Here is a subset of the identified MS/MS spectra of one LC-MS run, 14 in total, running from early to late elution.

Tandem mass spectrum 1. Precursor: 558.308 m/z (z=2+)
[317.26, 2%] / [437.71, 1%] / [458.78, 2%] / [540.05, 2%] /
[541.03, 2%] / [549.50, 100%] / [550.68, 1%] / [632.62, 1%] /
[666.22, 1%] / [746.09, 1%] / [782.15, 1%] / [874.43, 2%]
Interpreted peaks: 317.26 [y3+]; 874.43 [y8+]; 549.50 [precursor-H2O++]
Potential peptides:
#1 QLKNAEDVAK, fairly high, 90%
Protein's organism: Trichococcus patagoniensis
Observed mass: 1114.601 Da

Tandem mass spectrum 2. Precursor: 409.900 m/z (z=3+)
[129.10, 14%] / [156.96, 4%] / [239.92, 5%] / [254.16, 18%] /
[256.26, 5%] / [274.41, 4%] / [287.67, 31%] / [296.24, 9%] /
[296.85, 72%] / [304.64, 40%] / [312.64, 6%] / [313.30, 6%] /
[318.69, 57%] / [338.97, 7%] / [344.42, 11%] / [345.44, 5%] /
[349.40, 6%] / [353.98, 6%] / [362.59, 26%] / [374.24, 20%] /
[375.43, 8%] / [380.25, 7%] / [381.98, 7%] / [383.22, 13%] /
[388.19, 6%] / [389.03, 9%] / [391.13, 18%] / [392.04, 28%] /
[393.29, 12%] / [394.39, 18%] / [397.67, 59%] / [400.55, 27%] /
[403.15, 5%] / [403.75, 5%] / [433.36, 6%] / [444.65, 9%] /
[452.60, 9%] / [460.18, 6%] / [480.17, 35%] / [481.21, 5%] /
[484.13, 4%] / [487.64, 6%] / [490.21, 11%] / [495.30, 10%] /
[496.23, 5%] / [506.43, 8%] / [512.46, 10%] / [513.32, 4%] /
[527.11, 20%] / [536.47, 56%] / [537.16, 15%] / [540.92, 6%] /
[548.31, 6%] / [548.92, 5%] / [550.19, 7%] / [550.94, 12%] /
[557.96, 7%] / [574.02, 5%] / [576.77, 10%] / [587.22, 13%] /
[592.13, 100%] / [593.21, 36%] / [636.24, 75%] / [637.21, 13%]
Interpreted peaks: 495.30 [y4+]; 592.13 [y5+]; 296.85 [y5++]; 536.47 [y9++]; 391.13 [y10+++]; 313.30 [b3+]; 254.16 [b5++]; 636.24 [b6+]; 318.69 [b6++]; 393.29 [b4-NH3+]; 129.10 [a2+ or y1-H2O+]; 496.23 [y4+ isotope]; 593.21 [y5+ isotope]; 637.21 [b6+ isotope]
Potential peptides:
#1 GVRPPEPYKGK, high, 99%
Protein's organism: Trichococcus patagoniensis
Observed mass: 1226.678 Da

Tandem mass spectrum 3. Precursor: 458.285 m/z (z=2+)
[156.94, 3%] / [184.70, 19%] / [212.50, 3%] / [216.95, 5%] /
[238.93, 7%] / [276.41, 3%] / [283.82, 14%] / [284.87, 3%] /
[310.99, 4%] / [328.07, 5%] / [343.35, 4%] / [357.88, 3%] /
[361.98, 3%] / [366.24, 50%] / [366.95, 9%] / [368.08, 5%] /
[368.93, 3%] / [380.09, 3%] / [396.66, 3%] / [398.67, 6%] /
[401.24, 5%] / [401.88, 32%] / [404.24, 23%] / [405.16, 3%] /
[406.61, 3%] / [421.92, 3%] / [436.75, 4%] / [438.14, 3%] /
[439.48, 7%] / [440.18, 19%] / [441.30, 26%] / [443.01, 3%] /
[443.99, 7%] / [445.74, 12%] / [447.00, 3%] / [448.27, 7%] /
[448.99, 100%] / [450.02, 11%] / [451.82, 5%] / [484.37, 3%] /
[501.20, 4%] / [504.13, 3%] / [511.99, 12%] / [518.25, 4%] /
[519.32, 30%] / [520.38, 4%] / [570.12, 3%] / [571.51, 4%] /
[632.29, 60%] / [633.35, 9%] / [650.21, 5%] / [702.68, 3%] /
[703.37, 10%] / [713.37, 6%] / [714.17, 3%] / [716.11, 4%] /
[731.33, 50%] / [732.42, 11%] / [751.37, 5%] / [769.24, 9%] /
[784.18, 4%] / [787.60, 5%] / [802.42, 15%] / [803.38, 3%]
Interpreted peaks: 404.24 [y3+]; 519.32 [y4+]; 632.29 [y5+]; 731.33 [y6+]; 366.24 [y6++]; 802.42 [y7+]; 401.88 [y7++]; 283.82 [b3+]; 511.99 [b5+]; 769.24 [b7+]; 501.20 [y4-H2O+]; 713.37 [y6-H2O+]; 650.21 [b6-H2O+]; 751.37 [b7-H2O+]; 156.94 [a2+]; 448.99 [precursor-H2O++]; 405.16 [y3+ isotope]; 520.38 [y4+ isotope]; 633.35 [y5+ isotope]; 732.42 [y6+ isotope]; 803.38 [y7+ isotope]
Potential peptides:
#1 IAVLDRTK, high, 99%
Protein's organism: Trichococcus patagoniensis
Observed mass: 914.555 Da

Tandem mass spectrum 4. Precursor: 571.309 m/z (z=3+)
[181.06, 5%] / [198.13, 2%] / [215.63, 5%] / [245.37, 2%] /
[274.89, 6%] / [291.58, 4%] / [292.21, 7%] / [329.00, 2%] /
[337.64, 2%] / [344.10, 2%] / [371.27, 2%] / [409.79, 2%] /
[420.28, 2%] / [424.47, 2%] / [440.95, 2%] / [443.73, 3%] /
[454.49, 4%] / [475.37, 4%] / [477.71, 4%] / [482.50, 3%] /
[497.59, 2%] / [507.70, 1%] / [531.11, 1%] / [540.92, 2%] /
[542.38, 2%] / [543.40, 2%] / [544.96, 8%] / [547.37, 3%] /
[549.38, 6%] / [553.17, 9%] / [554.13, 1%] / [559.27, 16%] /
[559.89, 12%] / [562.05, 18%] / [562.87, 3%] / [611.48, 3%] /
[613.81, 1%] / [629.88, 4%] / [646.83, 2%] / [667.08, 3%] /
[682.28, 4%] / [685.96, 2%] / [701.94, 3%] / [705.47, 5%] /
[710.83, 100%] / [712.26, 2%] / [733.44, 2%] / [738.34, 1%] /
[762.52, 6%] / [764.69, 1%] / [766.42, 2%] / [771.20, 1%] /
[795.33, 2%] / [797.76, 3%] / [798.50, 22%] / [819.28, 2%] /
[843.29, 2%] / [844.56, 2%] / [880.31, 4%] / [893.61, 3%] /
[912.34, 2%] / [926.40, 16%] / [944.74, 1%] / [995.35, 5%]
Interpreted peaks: 611.48 [y11++]; 710.83 [y14++]; 292.21 [b2+]
Potential peptides:
#1 YQGAAMTTVDKSALKK, fairly high, 90%
Protein's organism: Trichococcus patagoniensis
Observed mass: 1710.905 Da

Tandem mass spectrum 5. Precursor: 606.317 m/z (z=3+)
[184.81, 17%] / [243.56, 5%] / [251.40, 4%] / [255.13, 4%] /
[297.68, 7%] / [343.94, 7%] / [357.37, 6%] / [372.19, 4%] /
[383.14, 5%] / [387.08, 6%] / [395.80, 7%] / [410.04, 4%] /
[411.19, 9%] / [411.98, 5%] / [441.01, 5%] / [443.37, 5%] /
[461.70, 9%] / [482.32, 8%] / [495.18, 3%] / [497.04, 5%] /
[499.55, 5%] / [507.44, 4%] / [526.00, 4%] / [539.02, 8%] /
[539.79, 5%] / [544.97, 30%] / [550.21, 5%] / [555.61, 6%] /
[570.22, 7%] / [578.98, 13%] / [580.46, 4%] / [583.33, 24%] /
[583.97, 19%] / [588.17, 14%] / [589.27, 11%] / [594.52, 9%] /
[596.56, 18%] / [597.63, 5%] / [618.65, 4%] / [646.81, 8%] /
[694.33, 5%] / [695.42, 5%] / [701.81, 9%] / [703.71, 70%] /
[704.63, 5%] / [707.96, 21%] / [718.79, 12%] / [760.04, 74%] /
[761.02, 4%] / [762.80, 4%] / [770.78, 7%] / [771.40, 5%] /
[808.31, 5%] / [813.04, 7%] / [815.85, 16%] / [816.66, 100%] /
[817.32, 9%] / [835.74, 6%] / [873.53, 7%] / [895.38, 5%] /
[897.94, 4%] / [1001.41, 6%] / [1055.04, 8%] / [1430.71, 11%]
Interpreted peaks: 482.32 [y9++]; 646.81 [y13++]; 703.71 [y14++]; 760.04 [y15++]; 816.66 [y16++]; 544.97 [y16+++]; 873.53 [y17++]; 411.19 [b4+]; 594.52 [y12-H2O++ or b6-H2O+]
Potential peptides:
#1 AILINSGNANAC[Carbamidomethyl]TGKQGK, fairly high, 90%
Protein's organism: Trichococcus patagoniensis
Observed mass: 1815.929 Da

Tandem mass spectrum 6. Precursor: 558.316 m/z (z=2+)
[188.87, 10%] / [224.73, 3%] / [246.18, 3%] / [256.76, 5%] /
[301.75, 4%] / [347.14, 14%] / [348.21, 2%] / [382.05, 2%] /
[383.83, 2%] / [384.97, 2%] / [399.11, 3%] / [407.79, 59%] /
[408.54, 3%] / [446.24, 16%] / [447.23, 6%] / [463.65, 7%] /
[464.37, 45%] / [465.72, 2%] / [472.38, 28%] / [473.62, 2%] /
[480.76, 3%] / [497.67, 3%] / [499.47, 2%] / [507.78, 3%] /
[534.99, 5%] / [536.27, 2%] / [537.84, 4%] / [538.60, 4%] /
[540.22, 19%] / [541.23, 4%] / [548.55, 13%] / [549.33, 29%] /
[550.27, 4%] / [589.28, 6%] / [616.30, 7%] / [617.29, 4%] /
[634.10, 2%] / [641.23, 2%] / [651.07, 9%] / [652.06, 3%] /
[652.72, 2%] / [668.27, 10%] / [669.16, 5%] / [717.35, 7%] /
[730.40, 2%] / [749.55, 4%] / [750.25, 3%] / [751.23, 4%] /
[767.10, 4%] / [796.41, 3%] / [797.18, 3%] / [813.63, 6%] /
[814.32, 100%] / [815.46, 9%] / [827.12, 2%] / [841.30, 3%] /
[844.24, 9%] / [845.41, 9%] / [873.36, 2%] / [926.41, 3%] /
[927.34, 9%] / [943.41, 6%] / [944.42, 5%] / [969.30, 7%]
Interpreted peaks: 589.28 [y6+]; 717.35 [y7+]; 814.32 [y8+]; 407.79 [y8++]; 927.34 [y9+]; 464.37 [y9++]; 188.87 [b2+]; 399.11 [b4+]; 641.23 [b6+]; 841.30 [b8+]; 969.30 [b10+]; 796.41 [y8-H2O+]; 549.33 [precursor-H2O++]; 815.46 [y8+ isotope]
Potential peptides:
#1 GMLPKNSLGAK, high, 99%
Protein's organism: Trichococcus patagoniensis
Observed mass: 1114.617 Da

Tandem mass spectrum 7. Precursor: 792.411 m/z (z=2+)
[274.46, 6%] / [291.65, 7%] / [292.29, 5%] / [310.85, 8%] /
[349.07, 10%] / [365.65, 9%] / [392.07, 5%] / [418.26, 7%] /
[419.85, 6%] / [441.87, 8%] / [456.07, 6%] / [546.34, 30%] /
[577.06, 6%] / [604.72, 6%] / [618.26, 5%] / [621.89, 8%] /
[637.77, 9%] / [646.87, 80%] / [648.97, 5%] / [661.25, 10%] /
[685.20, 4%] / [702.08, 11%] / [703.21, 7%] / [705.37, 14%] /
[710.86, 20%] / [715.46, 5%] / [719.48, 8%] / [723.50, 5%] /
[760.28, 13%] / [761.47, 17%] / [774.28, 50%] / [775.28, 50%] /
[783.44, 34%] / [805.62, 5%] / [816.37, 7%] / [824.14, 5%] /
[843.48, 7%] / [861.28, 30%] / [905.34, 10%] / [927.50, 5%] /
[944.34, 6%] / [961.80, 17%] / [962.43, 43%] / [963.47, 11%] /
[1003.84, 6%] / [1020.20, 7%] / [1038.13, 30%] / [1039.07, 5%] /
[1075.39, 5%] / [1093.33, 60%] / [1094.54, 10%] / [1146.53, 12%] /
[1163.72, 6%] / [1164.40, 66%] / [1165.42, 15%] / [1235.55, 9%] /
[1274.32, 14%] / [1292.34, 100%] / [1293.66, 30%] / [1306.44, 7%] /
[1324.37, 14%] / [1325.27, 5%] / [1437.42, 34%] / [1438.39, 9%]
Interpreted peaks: 418.26 [y4+]; 546.34 [y5+]; 661.25 [y6+]; 760.28 [y7+]; 861.28 [y8+]; 962.43 [y9+]; 1093.33 [y10+]; 1164.40 [y11+]; 1235.55 [y12+]; 1292.34 [y13+]; 646.87 [y13++]; 710.86 [y14++]; 349.07 [b3+]; 419.85 [b4+]; 621.89 [b6+]; 824.14 [b8+]; 1038.13 [b10+]; 1324.37 [b13+]; 1437.42 [b14+]; 843.48 [y8-H2O+]; 944.34 [y9-H2O+]; 1075.39 [y10-H2O+]; 1146.53 [y11-H2O+]; 1274.32 [y13-H2O+]; 637.77 [y13-H2O++]; 905.34 [b9-H2O+]; 1020.20 [b10-H2O+]; 1306.44 [b13-H2O+]; 392.07 [a4+]; 783.44 [precursor-H2O++]; 963.47 [y9+ isotope]; 1039.07 [b10+ isotope]; 1165.42 [y11+ isotope]; 1325.27 [b13+ isotope]; 1438.39 [b14+ isotope]
Potential peptides:
#1 YQGAAMTTVDKSALK, high, 99%
Protein's organism: Trichococcus patagoniensis
Observed mass: 1582.807 Da

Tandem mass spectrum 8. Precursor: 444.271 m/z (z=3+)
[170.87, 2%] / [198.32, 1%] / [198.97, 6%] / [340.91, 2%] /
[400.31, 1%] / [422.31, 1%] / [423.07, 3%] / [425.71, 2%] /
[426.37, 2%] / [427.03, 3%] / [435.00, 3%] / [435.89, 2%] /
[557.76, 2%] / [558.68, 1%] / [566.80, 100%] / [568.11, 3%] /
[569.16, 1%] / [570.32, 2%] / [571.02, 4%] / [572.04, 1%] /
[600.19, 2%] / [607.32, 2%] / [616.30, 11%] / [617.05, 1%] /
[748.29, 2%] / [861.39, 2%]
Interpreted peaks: 748.29 [y7+]; 861.39 [y8+]; 566.80 [y11++]; 616.30 [y12++]; 198.97 [b2+]; 557.76 [y11-H2O++]
Potential peptides:
#1 VVGTIIGSEISKK, fairly high, 90%
Protein's organism: Trichococcus patagoniensis
Observed mass: 1329.791 Da

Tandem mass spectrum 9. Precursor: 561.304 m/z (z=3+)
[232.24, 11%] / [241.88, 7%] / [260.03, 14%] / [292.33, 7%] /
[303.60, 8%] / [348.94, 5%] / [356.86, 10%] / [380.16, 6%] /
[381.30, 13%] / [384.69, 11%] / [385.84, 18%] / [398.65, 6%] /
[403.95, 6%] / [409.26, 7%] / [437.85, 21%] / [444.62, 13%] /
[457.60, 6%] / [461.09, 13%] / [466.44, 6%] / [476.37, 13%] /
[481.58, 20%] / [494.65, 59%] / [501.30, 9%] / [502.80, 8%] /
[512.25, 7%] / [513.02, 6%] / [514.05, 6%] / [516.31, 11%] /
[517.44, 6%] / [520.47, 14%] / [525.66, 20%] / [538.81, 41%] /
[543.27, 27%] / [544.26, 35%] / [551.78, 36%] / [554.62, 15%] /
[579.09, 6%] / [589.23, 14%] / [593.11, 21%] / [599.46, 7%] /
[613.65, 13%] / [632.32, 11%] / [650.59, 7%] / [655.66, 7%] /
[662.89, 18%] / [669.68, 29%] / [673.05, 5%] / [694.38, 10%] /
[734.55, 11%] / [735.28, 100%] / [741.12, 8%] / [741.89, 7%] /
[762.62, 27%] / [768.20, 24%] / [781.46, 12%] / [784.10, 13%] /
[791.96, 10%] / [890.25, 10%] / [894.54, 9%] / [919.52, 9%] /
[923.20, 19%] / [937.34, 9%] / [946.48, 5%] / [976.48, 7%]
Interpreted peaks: 694.38 [y6+]; 461.09 [y8++]; 650.59 [y11++]; 735.28 [y13++]; 791.96 [y14++]; 520.47 [b5+]; 762.62 [b7+]; 494.65 [b9++]
Potential peptides:
#1 VLAVHNQLITEDMAK, high, 99%
Protein's organism: Trichococcus patagoniensis
Observed mass: 1680.890 Da

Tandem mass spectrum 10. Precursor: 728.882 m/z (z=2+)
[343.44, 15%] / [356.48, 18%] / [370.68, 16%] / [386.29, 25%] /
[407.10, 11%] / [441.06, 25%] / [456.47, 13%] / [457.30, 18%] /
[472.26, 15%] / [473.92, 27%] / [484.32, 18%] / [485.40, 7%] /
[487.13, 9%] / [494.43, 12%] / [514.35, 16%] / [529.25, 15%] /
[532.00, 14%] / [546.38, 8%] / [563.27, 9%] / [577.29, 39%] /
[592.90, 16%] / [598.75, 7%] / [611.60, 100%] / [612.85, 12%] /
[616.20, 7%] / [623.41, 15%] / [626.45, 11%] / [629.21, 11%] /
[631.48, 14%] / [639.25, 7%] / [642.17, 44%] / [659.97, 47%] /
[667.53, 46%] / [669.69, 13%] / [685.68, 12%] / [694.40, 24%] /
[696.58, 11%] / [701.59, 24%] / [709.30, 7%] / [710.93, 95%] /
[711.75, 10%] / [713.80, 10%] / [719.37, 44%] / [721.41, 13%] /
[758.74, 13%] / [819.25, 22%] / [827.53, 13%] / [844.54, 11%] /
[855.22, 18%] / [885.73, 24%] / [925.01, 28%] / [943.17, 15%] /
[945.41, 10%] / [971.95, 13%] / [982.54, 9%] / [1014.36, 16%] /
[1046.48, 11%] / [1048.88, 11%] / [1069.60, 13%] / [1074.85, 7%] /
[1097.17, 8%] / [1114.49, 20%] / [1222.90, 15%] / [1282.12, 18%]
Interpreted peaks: 343.44 [y3+]; 457.30 [y4+]; 514.35 [y5+]; 563.27 [y11++]; 611.60 [y12++]; 659.97 [b6+]; 1114.49 [b11+]; 642.17 [b6-H2O+]; 982.54 [b10-H2O+]
Potential peptides:
#1 SFPDNVVIAGNPAR, fairly high, 95%
Protein's organism: Trichococcus patagoniensis
Observed mass: 1455.749 Da

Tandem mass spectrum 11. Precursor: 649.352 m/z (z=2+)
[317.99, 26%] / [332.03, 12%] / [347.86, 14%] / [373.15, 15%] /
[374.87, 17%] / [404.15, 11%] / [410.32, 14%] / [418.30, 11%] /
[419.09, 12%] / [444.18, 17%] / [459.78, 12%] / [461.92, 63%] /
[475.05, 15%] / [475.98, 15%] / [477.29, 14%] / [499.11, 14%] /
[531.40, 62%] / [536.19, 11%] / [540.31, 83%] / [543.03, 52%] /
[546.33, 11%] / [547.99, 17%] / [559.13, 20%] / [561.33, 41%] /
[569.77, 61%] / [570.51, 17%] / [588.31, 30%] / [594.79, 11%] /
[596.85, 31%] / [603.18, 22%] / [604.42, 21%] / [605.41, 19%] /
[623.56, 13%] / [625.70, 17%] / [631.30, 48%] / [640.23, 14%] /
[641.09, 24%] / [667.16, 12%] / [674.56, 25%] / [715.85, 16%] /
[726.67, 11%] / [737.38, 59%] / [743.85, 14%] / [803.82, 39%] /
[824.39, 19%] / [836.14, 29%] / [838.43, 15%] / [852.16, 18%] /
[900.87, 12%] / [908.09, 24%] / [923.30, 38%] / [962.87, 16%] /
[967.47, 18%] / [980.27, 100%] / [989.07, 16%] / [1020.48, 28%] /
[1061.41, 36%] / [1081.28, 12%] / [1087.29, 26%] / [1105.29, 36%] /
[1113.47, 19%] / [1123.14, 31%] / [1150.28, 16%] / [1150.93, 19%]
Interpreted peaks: 373.15 [y3+]; 536.19 [y4+]; 737.38 [y6+]; 836.14 [y7+]; 923.30 [y8+]; 980.27 [y9+]; 540.31 [y10++]; 317.99 [b3+]; 374.87 [b4+]; 461.92 [b5+]; 561.33 [b6+]; 1123.14 [b11+]; 543.03 [b6-H2O+]; 1105.29 [b11-H2O+]; 640.23 [precursor-H2O++]
Potential peptides:
#1 AFVGSVSNYVVR, high, 99%
Protein's organism: Trichococcus patagoniensis
Observed mass: 1296.689 Da

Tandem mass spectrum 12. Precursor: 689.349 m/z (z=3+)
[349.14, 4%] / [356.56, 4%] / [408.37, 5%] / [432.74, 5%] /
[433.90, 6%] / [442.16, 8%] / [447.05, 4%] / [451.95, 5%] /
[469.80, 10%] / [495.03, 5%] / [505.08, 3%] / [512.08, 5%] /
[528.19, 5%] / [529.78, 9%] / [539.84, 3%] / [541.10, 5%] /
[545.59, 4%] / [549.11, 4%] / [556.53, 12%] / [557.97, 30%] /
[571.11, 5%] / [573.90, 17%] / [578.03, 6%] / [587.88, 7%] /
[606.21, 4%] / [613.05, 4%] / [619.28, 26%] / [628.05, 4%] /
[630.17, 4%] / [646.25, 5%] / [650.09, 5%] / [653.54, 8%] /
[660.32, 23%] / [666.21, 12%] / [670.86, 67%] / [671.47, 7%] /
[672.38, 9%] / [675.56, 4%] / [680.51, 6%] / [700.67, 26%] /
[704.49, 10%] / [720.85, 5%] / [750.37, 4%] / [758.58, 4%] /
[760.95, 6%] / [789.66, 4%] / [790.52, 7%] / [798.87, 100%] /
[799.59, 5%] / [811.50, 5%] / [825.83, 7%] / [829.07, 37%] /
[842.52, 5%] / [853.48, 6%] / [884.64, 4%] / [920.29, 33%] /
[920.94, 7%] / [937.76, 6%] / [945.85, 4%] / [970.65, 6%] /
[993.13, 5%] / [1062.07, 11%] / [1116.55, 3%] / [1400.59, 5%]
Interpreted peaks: 993.13 [y8+]; 619.28 [y10++]; 700.67 [y11++]; 798.87 [y13++]; 920.29 [y16++]; 469.80 [b5+]; 666.21 [b7+]; 829.07 [b8+]; 825.83 [b15++]; 451.95 [b5-H2O+]; 549.11 [b6-H2O+]
Potential peptides:
#1 ILSGVPVYPM[Oxidation]SDM[Oxidation]VEQLR, fairly high, 90%
Protein's organism: Trichococcus patagoniensis
Observed mass: 2065.025 Da

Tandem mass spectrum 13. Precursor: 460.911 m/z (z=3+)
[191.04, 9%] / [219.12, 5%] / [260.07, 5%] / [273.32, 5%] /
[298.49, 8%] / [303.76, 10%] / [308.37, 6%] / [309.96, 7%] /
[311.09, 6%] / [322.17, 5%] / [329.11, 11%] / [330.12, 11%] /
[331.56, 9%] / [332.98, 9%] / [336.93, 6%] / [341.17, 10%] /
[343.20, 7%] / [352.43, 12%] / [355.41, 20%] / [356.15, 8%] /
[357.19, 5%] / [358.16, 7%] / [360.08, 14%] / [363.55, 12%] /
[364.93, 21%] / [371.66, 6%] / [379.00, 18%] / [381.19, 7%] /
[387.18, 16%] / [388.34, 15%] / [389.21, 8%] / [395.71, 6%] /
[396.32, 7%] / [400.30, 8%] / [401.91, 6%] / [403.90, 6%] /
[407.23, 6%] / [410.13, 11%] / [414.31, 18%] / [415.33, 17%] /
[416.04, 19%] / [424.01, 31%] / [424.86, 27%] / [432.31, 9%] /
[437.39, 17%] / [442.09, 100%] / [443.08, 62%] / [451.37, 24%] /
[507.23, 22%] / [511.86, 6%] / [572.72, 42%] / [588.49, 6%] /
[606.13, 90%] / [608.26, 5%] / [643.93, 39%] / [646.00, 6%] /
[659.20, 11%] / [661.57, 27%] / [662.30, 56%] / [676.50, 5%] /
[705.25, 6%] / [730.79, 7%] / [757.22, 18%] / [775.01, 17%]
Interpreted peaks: 507.23 [y4+]; 606.13 [y5+]; 303.76 [y5++]; 360.08 [y6++]; 219.12 [b2+]; 662.30 [b7+]; 331.56 [b7++]; 329.11 [y3-H2O+]; 191.04 [a2+]
Potential peptides:
#1 FAGIGDTIVC[Carbamidomethyl]TVK, fairly high, 90%
Protein's organism: Trichococcus patagoniensis
Observed mass: 1379.711 Da

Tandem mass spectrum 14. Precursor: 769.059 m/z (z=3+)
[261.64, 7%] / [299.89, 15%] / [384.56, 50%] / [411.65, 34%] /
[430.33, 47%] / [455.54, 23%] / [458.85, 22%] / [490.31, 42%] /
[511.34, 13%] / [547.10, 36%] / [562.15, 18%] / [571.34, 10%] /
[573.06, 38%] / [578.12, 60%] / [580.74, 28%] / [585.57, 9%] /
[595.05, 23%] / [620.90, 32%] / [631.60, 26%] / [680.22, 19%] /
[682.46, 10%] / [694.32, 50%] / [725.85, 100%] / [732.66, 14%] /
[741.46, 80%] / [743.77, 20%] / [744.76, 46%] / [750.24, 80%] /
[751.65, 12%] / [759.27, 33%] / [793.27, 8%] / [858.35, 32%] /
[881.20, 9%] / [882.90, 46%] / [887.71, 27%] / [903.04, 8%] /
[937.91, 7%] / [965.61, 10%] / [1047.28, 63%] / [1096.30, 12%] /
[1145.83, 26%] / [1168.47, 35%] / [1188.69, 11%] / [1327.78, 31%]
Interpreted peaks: 490.31 [y4+]; 580.74 [y10++]; 858.35 [y15++]; 1145.83 [b10+]; 694.32 [b12++]; 743.77 [b13++]; 793.27 [b14++]; 571.34 [y5-H2O+]; 620.90 [b11-H2O++]
Potential peptides:
#1 M[Oxidation]GNDRVTIQNLEVVMVDVEK, fairly high, 90%
Protein's organism: Trichococcus patagoniensis
Observed mass: 2304.155 Da

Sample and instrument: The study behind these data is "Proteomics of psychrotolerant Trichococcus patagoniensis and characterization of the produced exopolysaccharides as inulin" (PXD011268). Origin (species): Trichococcus patagoniensis. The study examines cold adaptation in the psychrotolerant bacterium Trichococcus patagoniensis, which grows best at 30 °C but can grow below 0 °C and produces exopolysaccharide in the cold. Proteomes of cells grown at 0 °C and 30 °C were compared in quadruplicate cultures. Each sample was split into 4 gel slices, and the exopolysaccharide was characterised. Conditions of this sample: strain: DSM 18806T; material: cells; treatment: growth at 30 °C; extract: French press lysate, in-gel tryptic digest; fraction: gel slice d. The peptides result from digestion with trypsin. Note that the data were acquired on LTQ Orbitrap with CID fragmentation. Expect fragment mass errors of up to 0.5 m/z.